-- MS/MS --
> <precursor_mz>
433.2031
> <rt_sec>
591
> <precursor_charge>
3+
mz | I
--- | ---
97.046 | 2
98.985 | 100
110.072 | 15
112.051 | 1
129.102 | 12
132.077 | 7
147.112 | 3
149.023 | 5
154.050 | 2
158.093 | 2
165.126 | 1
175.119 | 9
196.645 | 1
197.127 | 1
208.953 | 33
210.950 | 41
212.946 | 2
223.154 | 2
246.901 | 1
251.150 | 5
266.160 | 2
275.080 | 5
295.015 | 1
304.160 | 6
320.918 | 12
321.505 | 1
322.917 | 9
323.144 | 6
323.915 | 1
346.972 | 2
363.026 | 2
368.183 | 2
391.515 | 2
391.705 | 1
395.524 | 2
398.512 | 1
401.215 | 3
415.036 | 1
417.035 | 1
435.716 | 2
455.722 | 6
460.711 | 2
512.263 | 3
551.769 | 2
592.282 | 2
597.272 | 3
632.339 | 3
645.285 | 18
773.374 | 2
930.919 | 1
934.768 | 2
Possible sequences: {"NC[Carbamidomethyl]LHKPDEER": "favoured", "NC[Carbamidomethyl]IHKPDEER": "outside chance"}
Precursor neutral mass: 1296.587 Da
Marked peaks (first sequence):
m/z 110.07: imm(H)
m/z 158.09: y1-NH3
m/z 175.12: y1
m/z 275.08: b2
m/z 304.16: y2
m/z 323.14: y5++
m/z 455.72: y7++
m/z 512.26: y8++
m/z 592.28: y9++
m/z 645.29: y5
m/z 773.37: y6

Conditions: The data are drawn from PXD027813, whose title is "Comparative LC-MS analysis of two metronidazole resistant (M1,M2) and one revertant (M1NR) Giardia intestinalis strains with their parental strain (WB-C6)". Biological source: Giardia lamblia ATCC 50803. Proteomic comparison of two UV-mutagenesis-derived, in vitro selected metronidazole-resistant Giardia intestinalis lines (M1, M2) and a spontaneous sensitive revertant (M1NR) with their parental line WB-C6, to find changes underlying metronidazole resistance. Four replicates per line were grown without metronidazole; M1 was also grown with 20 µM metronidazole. Recorded for this sample: material: trophozoite cells; medium: TYI-S-33; strain: WB-C6; genotype: parental, metronidazole sensitive. Digestion of the proteins employed trypsin. Recorded with HCD fragmentation (instrument: Q Exactive Plus).